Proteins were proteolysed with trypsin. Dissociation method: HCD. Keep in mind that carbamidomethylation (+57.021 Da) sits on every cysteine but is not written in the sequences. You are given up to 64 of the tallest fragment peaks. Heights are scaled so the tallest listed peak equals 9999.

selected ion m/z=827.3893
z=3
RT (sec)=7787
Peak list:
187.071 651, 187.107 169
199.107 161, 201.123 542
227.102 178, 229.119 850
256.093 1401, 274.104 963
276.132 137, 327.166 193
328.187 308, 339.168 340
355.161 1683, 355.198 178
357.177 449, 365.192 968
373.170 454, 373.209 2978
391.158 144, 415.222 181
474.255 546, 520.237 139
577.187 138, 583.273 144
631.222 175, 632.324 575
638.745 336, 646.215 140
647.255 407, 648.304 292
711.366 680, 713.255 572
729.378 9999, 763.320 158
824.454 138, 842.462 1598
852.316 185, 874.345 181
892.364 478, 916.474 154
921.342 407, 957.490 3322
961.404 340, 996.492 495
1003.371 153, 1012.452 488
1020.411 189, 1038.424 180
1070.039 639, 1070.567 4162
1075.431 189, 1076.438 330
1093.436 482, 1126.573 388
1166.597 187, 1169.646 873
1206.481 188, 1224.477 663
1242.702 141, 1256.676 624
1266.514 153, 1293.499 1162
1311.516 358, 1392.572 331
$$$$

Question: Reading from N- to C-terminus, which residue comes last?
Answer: K, that is, lysine.

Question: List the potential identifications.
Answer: DASVFQDESNMSVLDIPSATPEK (confidence 99%)

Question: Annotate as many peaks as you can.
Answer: y7 at 729.378 | y10 at 1070.567 | y9 at 957.490 | y3 at 373.209 | b4-H2O at 355.161 | y8 at 842.462 | b3-H2O at 256.093 | b12-H2O at 1293.499 | y7(2+) at 365.192 | b3 at 274.104 | y11 at 1169.646 | y4-NH3(2+) at 229.119 | y7-H2O at 711.366 | b11 at 1224.477 | b2 at 187.071 | y12 at 1256.676 | y6 at 632.324 | y4 at 474.255 | b10 at 1093.436 | b8 at 892.364 | b4 at 373.170 | int. PSAT at 357.177 | b12 at 1311.516 | b9-H2O at 961.404 | b13-H2O at 1392.572 | int. VLD at 328.187 | b6 at 648.304 | b10-H2O at 1075.431 | b11-H2O at 1206.481 | b8-H2O at 874.345 | y3-H2O at 355.198 | int. PE at 227.102 | y3(2+) at 187.107 | int. TP at 199.107 | b7 at 763.320 | int. PSATPE at 583.273 | int. FQD at 391.158 | b5 at 520.237 | y8-H2O at 824.454 | int. FQ at 276.132

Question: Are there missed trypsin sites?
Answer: None present.

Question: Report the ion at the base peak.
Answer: At m/z 729.378 the ion is y7, which denotes the last 7 residues (PSATPEK), charge 1+.